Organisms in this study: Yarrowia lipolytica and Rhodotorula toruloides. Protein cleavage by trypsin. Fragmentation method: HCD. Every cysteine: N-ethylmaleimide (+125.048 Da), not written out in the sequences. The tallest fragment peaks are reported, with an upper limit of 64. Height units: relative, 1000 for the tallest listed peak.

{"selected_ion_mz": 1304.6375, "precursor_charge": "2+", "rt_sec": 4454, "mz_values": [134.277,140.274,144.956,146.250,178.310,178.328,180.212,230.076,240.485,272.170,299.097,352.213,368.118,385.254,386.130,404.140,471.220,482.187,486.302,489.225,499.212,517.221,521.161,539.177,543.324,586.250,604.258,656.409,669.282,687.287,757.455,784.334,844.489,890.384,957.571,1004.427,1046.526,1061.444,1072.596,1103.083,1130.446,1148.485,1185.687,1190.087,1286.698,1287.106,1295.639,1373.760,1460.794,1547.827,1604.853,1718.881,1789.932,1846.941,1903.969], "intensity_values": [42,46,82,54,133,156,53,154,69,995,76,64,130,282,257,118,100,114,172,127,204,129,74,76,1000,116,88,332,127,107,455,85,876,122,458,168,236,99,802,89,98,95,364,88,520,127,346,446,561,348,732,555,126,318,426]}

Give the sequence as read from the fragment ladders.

The neutral mass of the precursor (m/z 1304.6375, 2+) is 2607.260 Da.

y series, reading in from the C-terminus, initial value water plus a proton (19.018):
y2 272.170: +253.152 = a gap (could be P + R, in either order)
y3 385.254: +113.084 = L/I
y4 486.302: +101.048 = T
y5 543.324: +57.022 = G
y6 656.409: +113.085 = L/I
y7 757.455: +101.046 = T
y8 844.489: +87.034 = S
y9 957.571: +113.082 = L/I
y10 1072.596: +115.025 = D
y11 1185.687: +113.091 = L/I
y13 1373.760: +188.073 = a gap (could be G + M, or S + T, in either order)
y14 1460.794: +87.034 = S
y15 1547.827: +87.033 = S
y16 1604.853: +57.026 = G
y17 1718.881: +114.028 = N
y18 1789.932: +71.051 = A
y19 1846.941: +57.009 = G
y20 1903.969: +57.028 = G
The gap from the last y ion to the whole peptide (MH+) is 704.30, which corresponds to a gap, left open

Reading from the N-terminal end, the b series starts at a proton (1.007):
b2 230.076: +229.069 = a gap (could be D + N, in either order)
b4 404.140: +174.064 = maybe S + S
b5 517.221: +113.081 = L/I
b6 604.258: +87.037 = S
b ion 890.384: +286.126 = a gap, left open
b ion 1004.427: +114.043 = N
b ion 1061.444: +57.017 = G
b ion 1148.485: +87.041 = S

The complement of y 1903.969 lies 101.05 from b 604.258: T

Result: <229.069><174.064>LSTGGANGSS<188.073>LDLSTLGTL<253.152>, incomplete where a mass is shown. Leu and Ile weigh the same, so both are written L.

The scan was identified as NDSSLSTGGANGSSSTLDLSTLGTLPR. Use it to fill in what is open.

- ND: calculated 229.070, observed 229.069
- SS: calculated 174.064, observed 174.064
- ST: calculated 188.080, observed 188.073
- PR: calculated 253.154, observed 253.152
Calculated mass 2607.262 Da; observed 2607.260 Da.

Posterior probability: 0.99
Assignments:
230.076,b2
272.170,y2
299.097,b3-H2O
385.254,y3
386.130,b4-H2O
404.140,b4
486.302,y4
499.212,b5-H2O
517.221,b5
543.324,y5
586.250,b6-H2O
604.258,b6
656.409,y6
687.287,b7-H2O
757.455,y7
844.489,y8
890.384,b10
957.571,y9
1004.427,b11
1046.526,y22++
1061.444,b12
1072.596,y10
1103.083,y23++
1148.485,b13
1185.687,y11
1190.087,y25++
1295.639,p-H2O++
1373.760,y13
1460.794,y14
1547.827,y15
1604.853,y16
1718.881,y17
1789.932,y18
1846.941,y19
1903.969,y20